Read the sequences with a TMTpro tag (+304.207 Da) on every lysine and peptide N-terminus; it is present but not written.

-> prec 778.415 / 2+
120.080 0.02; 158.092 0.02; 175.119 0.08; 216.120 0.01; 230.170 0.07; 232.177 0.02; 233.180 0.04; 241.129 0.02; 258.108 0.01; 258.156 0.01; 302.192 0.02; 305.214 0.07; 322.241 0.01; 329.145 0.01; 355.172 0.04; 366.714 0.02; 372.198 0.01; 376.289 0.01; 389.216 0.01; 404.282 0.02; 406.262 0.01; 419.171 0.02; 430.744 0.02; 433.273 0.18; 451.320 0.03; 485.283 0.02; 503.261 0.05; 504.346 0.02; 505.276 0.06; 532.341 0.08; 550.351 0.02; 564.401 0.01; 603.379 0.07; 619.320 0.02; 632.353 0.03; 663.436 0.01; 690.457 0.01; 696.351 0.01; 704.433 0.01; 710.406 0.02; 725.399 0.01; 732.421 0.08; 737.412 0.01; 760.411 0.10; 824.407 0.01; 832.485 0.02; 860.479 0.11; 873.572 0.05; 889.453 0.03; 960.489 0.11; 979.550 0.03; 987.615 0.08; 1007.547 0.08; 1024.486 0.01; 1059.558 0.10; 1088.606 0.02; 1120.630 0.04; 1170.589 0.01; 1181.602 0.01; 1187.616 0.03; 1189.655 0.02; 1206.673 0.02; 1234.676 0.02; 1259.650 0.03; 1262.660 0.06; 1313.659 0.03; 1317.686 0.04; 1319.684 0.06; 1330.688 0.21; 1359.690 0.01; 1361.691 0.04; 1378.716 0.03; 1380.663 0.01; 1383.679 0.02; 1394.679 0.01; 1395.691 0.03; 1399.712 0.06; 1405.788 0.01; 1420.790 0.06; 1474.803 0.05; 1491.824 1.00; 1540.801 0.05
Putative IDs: {"QVAEQFLNM(ox)R": "near certain, 99%"}
Molecular formula: C61[13C]7H111N17[15N]2O20S; Theoretical neutral mass: 1554.8149 Da; Explained intensity: 37%; Species: Mus musculus; Residues whose order the peaks leave open: none
Annotation: imm. F (120.080), y1-NH3 (158.092), y1 (175.119), y2-CH4SO (258.156), intact tag (305.214), int AEQ (329.145), y3-CH4SO (372.198), int QFL (389.216), y3-NH3 (419.171), b1 (433.273), y4-CH4SO (485.283), int QFLN (503.261), a2 (504.346), b2 (532.341), b3 (603.379), y5-CH4SO (632.353), y5 (696.351), b4 (732.421), y6-CH4SO (760.411), y6 (824.407), a5 (832.485), b5 (860.479), y7-CH4SO (889.453), y8-CH4SO (960.489), a6 (979.550), b6 (1007.547), y8 (1024.486), y9-CH4SO (1059.558), b7 (1120.630), a8 (1206.673), b8 (1234.676)

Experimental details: Taxonomy: Mus musculus. The sample: strain: C57BL/6J; genotype: wild type; mixed in run: ages 6, 15, 24 and 30 months. Digest: trypsin. Instrument of acquisition: Orbitrap Fusion Lumos.